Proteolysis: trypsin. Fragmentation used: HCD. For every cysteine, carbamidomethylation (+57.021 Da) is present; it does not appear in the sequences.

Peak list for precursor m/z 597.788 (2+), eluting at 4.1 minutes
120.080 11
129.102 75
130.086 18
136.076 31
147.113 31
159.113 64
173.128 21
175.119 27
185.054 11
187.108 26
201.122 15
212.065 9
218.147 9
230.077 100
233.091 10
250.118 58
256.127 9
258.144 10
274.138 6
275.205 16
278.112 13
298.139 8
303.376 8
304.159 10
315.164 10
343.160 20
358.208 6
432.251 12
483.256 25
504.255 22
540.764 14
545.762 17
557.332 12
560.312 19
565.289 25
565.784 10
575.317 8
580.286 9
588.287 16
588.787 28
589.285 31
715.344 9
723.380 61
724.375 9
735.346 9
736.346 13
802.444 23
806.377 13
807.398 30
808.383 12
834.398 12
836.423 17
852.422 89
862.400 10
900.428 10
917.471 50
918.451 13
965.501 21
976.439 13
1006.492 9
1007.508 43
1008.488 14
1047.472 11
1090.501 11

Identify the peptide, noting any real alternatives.
DNIEYQKER
Match confidence: 99%

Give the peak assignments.
136.076	immonium Y
175.119	y1+
212.065	b2-H2O+
230.077	b2+
304.159	y2+
315.164	a3+
343.160	b3+
432.251	y3+
483.256	y7++
560.312	y4+
588.787	precursor-H2O++
589.285	precursor-NH3++
723.380	y5+
834.398	y6-H2O+
852.422	y6+
965.501	y7+

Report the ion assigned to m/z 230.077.
Peak m/z 230.077 -> b2+: the first 2 residues (DN), charge 1+.

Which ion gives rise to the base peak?
m/z 230.077 corresponds to b2+, i.e. the first 2 residues (DN), charge 1+.

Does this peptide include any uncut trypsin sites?
Uncut after K7; total 1.

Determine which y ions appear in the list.
y1, y2, y3, y4, y5, y6 and y7.